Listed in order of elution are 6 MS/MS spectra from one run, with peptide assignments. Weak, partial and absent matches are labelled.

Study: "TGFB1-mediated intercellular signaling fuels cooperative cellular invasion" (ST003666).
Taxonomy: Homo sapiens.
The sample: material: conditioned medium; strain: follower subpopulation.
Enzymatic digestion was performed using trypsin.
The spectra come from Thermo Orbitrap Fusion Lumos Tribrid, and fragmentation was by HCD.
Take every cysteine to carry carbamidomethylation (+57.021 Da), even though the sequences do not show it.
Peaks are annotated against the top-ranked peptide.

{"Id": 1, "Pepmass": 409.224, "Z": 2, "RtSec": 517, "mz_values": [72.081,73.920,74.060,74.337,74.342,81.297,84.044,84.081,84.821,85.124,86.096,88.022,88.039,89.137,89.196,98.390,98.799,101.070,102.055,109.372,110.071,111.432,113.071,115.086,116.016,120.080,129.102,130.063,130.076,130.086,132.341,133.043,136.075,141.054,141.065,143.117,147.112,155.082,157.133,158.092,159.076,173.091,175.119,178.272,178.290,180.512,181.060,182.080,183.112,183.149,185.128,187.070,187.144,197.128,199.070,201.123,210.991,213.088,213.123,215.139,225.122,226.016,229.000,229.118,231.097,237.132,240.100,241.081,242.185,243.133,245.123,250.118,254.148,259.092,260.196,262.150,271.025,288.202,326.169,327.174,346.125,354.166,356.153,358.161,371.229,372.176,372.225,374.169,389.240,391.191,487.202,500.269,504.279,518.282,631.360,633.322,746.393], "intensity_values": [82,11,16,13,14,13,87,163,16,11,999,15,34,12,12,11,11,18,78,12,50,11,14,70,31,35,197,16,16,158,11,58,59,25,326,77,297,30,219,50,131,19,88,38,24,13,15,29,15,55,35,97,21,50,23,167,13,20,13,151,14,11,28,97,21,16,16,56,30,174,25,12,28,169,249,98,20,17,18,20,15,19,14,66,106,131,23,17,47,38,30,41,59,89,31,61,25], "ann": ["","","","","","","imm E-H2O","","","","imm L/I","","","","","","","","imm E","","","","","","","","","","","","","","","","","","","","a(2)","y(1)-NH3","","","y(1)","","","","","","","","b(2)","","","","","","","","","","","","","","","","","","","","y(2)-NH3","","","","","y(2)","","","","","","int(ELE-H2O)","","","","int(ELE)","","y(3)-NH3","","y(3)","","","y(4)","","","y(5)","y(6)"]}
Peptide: ALELESR
Reliability: highly likely
Also possible: nothing close
Elemental formula: C34H60N10O13 | Backbone bonds with an ion: 6 of 6 | Neutral mass: 816.433 Da | Residues the ladder does not order: none

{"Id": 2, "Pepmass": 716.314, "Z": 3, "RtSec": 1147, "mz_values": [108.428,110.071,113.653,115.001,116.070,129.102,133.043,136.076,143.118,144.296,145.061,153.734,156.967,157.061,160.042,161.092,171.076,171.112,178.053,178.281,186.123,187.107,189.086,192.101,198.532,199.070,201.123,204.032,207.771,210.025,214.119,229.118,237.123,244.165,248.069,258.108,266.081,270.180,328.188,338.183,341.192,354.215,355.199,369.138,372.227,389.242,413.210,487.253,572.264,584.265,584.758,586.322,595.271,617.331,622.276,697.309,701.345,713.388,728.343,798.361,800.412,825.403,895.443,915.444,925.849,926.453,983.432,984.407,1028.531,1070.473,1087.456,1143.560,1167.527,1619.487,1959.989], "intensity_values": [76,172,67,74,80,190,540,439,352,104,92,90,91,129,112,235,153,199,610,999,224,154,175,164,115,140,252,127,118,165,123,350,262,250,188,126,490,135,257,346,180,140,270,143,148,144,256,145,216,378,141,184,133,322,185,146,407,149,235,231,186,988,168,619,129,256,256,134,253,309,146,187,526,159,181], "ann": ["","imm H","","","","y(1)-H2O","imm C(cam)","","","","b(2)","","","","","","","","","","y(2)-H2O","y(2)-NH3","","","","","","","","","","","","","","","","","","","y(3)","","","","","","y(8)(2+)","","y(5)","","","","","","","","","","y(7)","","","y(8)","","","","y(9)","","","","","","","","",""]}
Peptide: SGSCVDVNECLTPGVCAHGK
Reliability: highly likely
Also possible: nothing close
Elemental formula: C85H139N27O32S3 | Backbone bonds with an ion: 6 of 19 | Neutral mass: 2145.920 Da | Residues the ladder does not order: S1-G2, S3-L11, G14-V15, C16-A17, H18-K20

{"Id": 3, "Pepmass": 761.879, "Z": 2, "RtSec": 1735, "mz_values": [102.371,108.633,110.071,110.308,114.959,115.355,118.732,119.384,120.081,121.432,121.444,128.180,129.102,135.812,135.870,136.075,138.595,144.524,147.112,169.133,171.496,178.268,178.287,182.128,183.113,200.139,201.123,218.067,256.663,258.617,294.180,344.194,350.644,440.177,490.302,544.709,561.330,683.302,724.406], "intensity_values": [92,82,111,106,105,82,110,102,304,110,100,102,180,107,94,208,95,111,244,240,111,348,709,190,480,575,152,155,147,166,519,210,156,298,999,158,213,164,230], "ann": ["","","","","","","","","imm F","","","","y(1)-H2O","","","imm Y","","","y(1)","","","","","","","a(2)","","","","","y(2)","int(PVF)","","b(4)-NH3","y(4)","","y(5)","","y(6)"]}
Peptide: QVNDVNEYAPVFK
Reliability: highly likely
Also possible: nothing close
Elemental formula: C69H103N17O22 | Backbone bonds with an ion: 5 of 12 | Neutral mass: 1521.743 Da | Residues the ladder does not order: Q1-E7, P10-V11

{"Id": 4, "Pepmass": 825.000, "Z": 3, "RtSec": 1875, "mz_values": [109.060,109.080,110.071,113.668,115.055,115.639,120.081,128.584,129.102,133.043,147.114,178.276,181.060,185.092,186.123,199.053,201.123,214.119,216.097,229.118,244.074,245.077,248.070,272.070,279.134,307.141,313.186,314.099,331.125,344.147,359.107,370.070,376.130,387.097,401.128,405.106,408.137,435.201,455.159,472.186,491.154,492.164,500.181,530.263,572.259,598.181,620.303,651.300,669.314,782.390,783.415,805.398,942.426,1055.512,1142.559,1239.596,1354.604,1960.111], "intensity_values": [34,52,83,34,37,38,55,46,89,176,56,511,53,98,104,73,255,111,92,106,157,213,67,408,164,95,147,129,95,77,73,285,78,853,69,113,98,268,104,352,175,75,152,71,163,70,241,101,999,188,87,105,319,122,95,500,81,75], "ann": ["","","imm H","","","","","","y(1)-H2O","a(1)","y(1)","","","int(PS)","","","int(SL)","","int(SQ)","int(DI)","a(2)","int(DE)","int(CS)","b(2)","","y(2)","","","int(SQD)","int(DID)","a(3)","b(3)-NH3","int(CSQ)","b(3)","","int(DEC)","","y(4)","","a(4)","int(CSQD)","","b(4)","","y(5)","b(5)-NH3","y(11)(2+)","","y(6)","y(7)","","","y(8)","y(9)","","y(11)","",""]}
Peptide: CQ[Ammonia-loss]DIDECSQDPSLCLPHGACK
Reliability: more likely than not
Also possible: nothing close
Neutral mass: 2471.978 Da

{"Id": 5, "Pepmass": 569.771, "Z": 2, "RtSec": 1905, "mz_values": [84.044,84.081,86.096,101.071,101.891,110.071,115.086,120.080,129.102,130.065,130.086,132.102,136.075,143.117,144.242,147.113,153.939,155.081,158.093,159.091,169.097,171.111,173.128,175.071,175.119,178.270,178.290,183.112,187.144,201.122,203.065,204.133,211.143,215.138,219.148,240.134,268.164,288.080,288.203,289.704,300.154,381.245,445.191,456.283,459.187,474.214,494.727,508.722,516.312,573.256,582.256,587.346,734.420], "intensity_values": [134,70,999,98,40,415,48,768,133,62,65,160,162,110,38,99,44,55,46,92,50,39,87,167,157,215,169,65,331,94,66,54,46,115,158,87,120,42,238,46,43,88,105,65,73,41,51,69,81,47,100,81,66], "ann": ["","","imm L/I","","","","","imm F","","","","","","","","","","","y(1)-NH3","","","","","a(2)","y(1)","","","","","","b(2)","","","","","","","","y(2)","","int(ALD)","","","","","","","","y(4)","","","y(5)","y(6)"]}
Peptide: DSSDFALDIR
Reliability: highly likely
Also possible: nothing close
Elemental formula: C48H75N13O19 | Backbone bonds with an ion: 6 of 9 | Neutral mass: 1137.527 Da | Residues the ladder does not order: D1-S2, S3-D4, L7-D8

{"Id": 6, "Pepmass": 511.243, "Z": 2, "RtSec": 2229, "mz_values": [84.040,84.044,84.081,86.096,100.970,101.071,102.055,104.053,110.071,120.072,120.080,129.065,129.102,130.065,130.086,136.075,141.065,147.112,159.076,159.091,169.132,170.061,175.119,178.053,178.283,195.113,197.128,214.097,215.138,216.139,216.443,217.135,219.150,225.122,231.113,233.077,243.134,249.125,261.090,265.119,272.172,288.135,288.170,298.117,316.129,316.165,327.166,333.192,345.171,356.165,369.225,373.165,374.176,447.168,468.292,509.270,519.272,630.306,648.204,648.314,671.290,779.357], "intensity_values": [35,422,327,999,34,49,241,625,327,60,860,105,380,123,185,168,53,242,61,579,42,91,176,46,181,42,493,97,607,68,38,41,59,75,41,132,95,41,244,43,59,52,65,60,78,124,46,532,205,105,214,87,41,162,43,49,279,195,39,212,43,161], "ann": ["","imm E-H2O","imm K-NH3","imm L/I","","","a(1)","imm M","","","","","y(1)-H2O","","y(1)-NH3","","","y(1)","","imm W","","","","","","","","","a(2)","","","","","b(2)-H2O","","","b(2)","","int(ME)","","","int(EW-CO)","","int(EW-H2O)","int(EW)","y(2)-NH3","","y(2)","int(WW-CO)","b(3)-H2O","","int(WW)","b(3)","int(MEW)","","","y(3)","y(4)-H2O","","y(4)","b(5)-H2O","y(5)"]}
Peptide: ELMEWWK
Reliability: almost certain
Also possible: nothing close
Elemental formula: C49H68N10O12S | Backbone bonds with an ion: 5 of 6 | Neutral mass: 1020.471 Da | Residues the ladder does not order: E1-L2